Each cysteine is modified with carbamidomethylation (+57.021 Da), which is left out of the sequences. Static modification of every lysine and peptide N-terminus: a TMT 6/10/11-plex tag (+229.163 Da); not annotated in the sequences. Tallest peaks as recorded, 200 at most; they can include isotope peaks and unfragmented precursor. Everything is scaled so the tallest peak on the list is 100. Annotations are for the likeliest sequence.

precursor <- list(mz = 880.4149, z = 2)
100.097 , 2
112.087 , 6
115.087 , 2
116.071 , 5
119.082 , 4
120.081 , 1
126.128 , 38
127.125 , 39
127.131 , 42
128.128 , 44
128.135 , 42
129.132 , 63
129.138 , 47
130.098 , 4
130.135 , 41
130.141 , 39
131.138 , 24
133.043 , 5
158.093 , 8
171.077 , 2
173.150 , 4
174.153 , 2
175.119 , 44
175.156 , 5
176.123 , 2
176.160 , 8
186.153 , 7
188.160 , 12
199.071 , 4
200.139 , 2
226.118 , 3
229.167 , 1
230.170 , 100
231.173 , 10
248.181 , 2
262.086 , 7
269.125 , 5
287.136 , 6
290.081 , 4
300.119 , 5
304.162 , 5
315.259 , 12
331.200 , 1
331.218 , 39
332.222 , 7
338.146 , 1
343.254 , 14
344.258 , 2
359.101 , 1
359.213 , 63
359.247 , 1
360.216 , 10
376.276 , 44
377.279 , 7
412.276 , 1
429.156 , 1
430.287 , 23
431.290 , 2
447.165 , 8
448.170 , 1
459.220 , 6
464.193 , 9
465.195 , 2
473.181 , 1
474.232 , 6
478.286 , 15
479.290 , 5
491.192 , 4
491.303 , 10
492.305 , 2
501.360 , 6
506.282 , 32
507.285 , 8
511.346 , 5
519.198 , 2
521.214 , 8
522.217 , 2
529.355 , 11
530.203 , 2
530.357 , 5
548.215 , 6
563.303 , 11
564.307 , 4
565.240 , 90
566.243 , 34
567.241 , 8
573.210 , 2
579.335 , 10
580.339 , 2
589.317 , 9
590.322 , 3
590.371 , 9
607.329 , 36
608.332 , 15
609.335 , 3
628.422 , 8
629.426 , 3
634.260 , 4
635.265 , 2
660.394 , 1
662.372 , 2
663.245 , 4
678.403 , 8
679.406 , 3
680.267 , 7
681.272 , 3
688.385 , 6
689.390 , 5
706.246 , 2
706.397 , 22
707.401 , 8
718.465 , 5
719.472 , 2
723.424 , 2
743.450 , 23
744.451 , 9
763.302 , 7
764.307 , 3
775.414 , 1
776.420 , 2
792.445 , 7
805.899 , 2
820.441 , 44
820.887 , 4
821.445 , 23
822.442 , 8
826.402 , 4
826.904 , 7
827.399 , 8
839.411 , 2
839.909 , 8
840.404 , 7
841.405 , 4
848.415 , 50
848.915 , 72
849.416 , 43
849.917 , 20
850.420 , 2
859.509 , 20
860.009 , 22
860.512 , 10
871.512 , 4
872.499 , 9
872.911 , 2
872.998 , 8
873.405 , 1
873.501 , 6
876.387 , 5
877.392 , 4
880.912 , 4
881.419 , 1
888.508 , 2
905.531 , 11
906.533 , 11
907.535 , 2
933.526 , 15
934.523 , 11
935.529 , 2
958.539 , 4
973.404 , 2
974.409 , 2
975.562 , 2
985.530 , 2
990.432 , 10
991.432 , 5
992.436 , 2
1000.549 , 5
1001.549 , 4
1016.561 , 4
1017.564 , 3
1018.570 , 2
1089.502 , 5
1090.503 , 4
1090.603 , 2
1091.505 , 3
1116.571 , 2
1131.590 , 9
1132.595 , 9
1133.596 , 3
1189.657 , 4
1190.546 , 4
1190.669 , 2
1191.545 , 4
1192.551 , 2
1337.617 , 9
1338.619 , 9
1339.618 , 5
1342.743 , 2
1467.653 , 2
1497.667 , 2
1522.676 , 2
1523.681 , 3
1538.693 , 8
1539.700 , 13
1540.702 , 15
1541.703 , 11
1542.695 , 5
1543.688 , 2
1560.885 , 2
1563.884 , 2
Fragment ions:
175.119 y1 +R
304.162 y2 +E
464.193 y3 +C
565.240 y4 +T
680.267 y5 +D
359.213 b1 +E
506.282 b2 +F
607.329 b3 +T
706.397 b4 +V
820.441 b5 +N
933.526 b6 +I
158.093 y1-NH3
287.136 y2-NH3
447.165 y3-NH3
548.215 y4-NH3
663.245 y5-NH3
763.302 y6-CH4SO
876.387 y7-CH4SO
990.432 y8-CH4SO
1089.502 y9-CH4SO
1190.546 y10-CH4SO
1337.617 y11-CH4SO
589.317 b3-H2O
688.385 b4-H2O
1016.561 b7-CH4SO
1131.590 b8-CH4SO
331.218 a1
478.286 a2
579.335 a3
678.403 a4
792.445 a5
905.531 a6
848.415 precursor-CH4SO++
112.087 R-NH3 immonium
120.081 F immonium
133.043 C(cam) immonium
230.170 whole tag
126.128 tag reporter
127.125 tag reporter
127.131 tag reporter
128.128 tag reporter
128.135 tag reporter
129.132 tag reporter
129.138 tag reporter
130.135 tag reporter
130.141 tag reporter
131.138 tag reporter
176.123 y1 isotope
231.173 whole tag isotope
332.222 a1 isotope
360.216 b1 isotope
448.170 y3-NH3 isotope
465.195 y3 isotope
479.290 a2 isotope
507.285 b2 isotope
566.243 y4 isotope
567.241 y4 2nd isotope
580.339 a3 isotope
590.322 b3-H2O isotope
608.332 b3 isotope
609.335 b3 2nd isotope
679.406 a4 isotope
681.272 y5 isotope
689.390 b4-H2O isotope
707.401 b4 isotope
764.307 y6-CH4SO isotope
821.445 b5 isotope
822.442 b5 2nd isotope
848.915 precursor-CH4SO++ isotope
849.416 precursor-CH4SO++ 2nd isotope
849.917 precursor-CH4SO++ 3rd isotope
877.392 y7-CH4SO isotope
906.533 a6 isotope
907.535 a6 2nd isotope
934.523 b6 isotope
935.529 b6 2nd isotope
991.432 y8-CH4SO isotope
992.436 y8-CH4SO 2nd isotope
1017.564 b7-CH4SO isotope
1018.570 b7-CH4SO 2nd isotope
1090.503 y9-CH4SO isotope
1091.505 y9-CH4SO 2nd isotope
1132.595 b8-CH4SO isotope
1133.596 b8-CH4SO 2nd isotope
1191.545 y10-CH4SO isotope
1192.551 y10-CH4SO 2nd isotope
1338.619 y11-CH4SO isotope
1339.618 y11-CH4SO 2nd isotope
Best candidate: EFTVNIM(+15.99)DTCER
Probability: 99%
Alternatives: none found
Explained intensity: 72%; Observed mass: 1758.815 Da; Order not fixed by the main ion series: none

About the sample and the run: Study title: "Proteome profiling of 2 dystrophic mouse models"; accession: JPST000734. The sample under study is from Mus musculus. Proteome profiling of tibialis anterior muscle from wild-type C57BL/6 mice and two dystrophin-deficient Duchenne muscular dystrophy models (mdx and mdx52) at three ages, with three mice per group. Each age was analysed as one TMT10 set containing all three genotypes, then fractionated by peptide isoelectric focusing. The sample: strain: C57BL/6 background; material: tibialis anterior muscle; health: mixed: healthy and Duchenne muscular dystrophy models; multiplexed genotypes: wild type, mdx, mdx52 (3 mice each); fraction: IEF fraction 23. Proteolysis: trypsin. Mass spectrometer: Q Exactive. Fragmentation method: HCD.